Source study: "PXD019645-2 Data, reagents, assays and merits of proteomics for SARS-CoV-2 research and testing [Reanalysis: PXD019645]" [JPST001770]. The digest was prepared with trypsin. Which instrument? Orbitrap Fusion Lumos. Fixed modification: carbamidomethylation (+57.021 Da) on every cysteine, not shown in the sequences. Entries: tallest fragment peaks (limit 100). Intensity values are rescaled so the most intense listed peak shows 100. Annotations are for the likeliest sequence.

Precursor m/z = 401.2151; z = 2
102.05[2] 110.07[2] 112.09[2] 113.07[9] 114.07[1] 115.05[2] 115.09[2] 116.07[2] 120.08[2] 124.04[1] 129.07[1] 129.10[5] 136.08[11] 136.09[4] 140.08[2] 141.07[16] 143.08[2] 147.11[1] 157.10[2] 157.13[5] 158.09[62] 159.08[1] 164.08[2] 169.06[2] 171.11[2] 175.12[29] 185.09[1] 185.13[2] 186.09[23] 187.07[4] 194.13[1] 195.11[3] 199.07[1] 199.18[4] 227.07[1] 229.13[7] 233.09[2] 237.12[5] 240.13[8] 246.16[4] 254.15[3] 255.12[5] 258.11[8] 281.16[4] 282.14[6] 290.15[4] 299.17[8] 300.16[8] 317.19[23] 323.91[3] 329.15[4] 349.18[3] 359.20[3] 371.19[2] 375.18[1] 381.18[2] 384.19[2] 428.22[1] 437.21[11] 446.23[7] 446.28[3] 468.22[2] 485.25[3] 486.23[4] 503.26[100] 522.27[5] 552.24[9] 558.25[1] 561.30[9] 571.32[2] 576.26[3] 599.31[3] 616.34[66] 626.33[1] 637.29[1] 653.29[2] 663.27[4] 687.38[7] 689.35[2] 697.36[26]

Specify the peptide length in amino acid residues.
Length: 8 residues.

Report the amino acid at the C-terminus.
Arginine (R)

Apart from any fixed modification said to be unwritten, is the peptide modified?
Negative.

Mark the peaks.
175.12,y1+
246.16,y2+
317.19,y3+
503.26,y5+
616.34,y6+
687.38,y7+
186.09,b2+
299.17,b3+
229.13,y2-NH3+
300.16,y3-NH3+
428.22,y4-H2O+
485.25,y5-H2O+
486.23,y5-NH3+
599.31,y6-NH3+
169.06,b2-NH3+
281.16,b3-H2O+
282.14,b3-NH3+
158.09,a2+
115.09,AA-CO internal
143.08,AA internal
157.13,AL-CO internal
159.08,GE-CO internal
171.11,LG internal
185.13,AL internal
187.07,GE internal
258.11,GEA internal
329.15,GEAA internal
371.19,ALGE internal
102.05,imm E
112.09,imm R-NH3

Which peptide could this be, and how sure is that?
NALGEAAR
Confidence: firm, 99%

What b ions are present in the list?
b2 and b3.